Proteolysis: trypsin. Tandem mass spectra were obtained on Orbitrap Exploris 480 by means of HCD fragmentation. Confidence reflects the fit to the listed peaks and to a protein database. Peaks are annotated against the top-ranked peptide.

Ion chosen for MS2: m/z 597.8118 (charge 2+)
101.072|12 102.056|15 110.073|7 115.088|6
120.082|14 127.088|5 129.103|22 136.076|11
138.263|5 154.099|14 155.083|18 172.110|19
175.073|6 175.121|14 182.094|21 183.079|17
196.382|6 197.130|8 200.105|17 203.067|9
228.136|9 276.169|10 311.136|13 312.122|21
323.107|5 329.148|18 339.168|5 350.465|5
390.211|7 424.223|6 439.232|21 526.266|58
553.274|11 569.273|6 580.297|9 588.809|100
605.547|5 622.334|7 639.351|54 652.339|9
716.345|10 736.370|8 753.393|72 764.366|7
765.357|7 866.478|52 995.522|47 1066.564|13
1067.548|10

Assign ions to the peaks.
175.121 is y1 +R; 276.169 is y2 +T; 439.232 is y3 +Y; 526.266 is y4 +S; 639.351 is y5 +L; 753.393 is y6 +N; 866.478 is y7 +L; 995.522 is y8 +E; 1066.564 is y9 +A; 200.105 is b2 +QA; 329.148 is b3 +E; 736.370 is y6-NH3; 182.094 is b2-H2O; 183.079 is b2-NH3; 311.136 is b3-H2O; 312.122 is b3-NH3; 424.223 is b4-H2O; 652.339 is b6-NH3; 101.072 is a1; 172.110 is a2; 588.809 is parent-H2O++; 228.136 is int LN; 102.056 is imm E; 136.076 is imm Y

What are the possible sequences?
QAELNLSYTR
Est. probability: 0.99

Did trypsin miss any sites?
There are none.

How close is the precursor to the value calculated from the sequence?
Using the theoretical m/z of 597.8093, one obtains an error of +4.2 ppm.

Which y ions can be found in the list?
y1, y2, y3, y4, y5, y6, y7, y8 and y9.